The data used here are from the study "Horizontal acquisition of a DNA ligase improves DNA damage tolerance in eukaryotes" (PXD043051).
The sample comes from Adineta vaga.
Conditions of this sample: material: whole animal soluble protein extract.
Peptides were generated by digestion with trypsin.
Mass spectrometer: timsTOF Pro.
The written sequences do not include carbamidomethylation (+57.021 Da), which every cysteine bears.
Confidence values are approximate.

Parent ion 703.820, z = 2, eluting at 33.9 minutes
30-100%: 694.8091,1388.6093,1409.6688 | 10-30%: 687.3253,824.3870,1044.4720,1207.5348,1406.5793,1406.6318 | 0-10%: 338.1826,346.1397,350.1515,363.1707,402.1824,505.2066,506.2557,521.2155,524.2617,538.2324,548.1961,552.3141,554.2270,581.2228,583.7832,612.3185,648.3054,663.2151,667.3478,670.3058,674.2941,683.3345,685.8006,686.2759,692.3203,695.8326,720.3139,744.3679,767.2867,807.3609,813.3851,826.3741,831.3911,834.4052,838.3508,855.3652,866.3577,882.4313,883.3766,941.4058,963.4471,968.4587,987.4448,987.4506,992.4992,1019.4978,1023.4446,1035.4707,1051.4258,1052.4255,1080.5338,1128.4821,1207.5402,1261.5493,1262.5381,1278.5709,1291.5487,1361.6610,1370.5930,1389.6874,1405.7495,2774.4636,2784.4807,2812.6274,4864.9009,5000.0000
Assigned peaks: 338.1826 is y(2) +YR, 524.2617 is y(3) +W, 687.3253 is y(4) +Y, 824.3870 is y(5) +H, 987.4448 is y(6) +Y, 1044.4720 is y(7) +G, 1207.5348 is y(8) +Y, 1278.5709 is y(9) +A, 363.1707 is b(3) +QAY, 720.3139 is b(6) +GYH, 883.3766 is b(7) +Y, 506.2557 is y(3)-H2O, 670.3058 is y(4)-NH3, 807.3609 is y(5)-NH3, 1261.5493 is y(9)-NH3, 346.1397 is b(3)-NH3, 402.1824 is b(4)-H2O, 866.3577 is b(7)-NH3, 1052.4255 is b(8)-NH3, 692.3203 is a(6), 694.8091 is precursor-H2O²⁺, 1406.6318 is precursor, 521.2155 is YGYH internal
Peptide: QAYGYHYWYR [very strong, 99%]
Mods: none
Matched intensity: 36%
Cleavages seen: 8 of 9
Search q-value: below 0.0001